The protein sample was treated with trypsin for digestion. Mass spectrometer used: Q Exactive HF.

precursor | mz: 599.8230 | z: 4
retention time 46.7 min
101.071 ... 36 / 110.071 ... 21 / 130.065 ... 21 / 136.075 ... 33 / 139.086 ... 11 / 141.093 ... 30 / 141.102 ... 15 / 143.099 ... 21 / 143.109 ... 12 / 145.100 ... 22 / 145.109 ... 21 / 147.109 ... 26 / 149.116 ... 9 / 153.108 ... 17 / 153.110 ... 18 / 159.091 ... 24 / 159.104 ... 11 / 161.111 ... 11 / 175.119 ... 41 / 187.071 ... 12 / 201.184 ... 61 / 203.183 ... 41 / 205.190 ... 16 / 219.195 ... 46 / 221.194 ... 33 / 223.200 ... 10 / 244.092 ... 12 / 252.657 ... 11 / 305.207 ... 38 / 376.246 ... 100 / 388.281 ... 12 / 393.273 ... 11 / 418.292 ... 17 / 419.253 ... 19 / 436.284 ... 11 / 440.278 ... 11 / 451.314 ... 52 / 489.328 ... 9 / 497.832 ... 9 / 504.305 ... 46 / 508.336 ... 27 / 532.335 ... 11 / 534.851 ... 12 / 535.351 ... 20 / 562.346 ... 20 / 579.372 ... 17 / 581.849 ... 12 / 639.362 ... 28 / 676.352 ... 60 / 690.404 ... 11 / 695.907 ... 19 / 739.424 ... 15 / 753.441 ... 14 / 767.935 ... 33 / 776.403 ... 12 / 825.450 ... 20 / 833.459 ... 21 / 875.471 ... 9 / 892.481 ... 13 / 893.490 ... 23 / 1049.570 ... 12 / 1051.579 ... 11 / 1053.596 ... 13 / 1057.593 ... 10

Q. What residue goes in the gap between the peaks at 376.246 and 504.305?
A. With a residue mass of 128.059, glutamine (Q) matches the gap of 128.059.

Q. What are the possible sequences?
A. {"[+304.2054]-AQGDADGSLDRLWQQK[+304.2054]": "99%"}

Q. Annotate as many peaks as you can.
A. 451.314 y1, 579.372 y2, 581.849 y6^2, 639.362 y7^2, 695.907 y8^2, 739.424 y9^2, 767.935 y10^2, 825.450 y11^2, 376.246 b1, 504.305 b2, 676.352 b4, 562.346 y2-NH3, 690.404 y3-NH3, 244.092 int. GDA, 101.071 immonium Q, 159.091 immonium W

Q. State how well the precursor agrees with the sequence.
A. The error is -3.2 ppm, given a calculated m/z of 599.8249.

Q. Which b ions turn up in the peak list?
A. b1, b2 and b4.

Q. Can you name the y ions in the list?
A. y1, y2, y6, y7, y8, y9, y10 and y11.

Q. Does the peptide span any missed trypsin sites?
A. It contains 1, located after R11.